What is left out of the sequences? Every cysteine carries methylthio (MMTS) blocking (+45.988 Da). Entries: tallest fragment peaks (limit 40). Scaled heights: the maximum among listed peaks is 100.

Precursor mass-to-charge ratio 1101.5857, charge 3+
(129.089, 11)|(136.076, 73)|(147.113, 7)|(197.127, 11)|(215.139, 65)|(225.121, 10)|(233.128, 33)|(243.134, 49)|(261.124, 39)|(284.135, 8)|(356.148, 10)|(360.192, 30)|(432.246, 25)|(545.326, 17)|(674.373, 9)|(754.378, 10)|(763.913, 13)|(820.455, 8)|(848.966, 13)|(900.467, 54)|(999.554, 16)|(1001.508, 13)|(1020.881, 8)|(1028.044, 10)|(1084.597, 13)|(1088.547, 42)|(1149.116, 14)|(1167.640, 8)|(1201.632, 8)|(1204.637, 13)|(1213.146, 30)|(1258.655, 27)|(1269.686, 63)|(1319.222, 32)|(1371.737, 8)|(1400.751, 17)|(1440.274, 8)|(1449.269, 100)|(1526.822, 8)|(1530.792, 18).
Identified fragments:
  147.113 y1
  432.246 y4
  545.326 y5
  674.373 y6
  900.467 y8
  1001.508 y9
  1088.547 y10
  1201.632 y11
  1258.655 y12
  1371.737 y13
  1028.044 y19++
  1084.597 y20++
  1149.116 y21++
  1213.146 y22++
  1269.686 y23++
  1319.222 y24++
  1400.751 y25++
  1449.269 y26++
  1020.881 y27+++
  243.134 b2
  1204.637 y22-NH3++
  1440.274 y26-H2O++
  225.121 b2-H2O
  215.139 a2
  233.128 internal YP-CO
  261.124 internal YP
  356.148 internal PEE
  360.192 internal PYV
  136.076 imm. Y
Top hit: EIYPYVIQELRPTLSELGISTPEELGLDK - 0.99
Modified residues: none | Monoisotopic mass: 3301.7333 Da | Intensity explained: 87% | Backbone bonds with an ion: 19 of 28 | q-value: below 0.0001 | Protein: Cytochrome c oxidase subunit 5A, mitochondrial (COX5A, A0A8V0ZU95) | Residues whose order the peaks leave open: E1-I2, R11-E16, P22-E23, G26-D28

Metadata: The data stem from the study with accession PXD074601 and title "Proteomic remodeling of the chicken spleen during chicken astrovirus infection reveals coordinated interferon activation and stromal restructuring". Biological source: Gallus gallus. Conditions of this sample: strain: specific-pathogen-free White Leghorn; material: spleen; time: 4 days post-infection. Protein digestion was performed with trypsin. Measured on Q Exactive.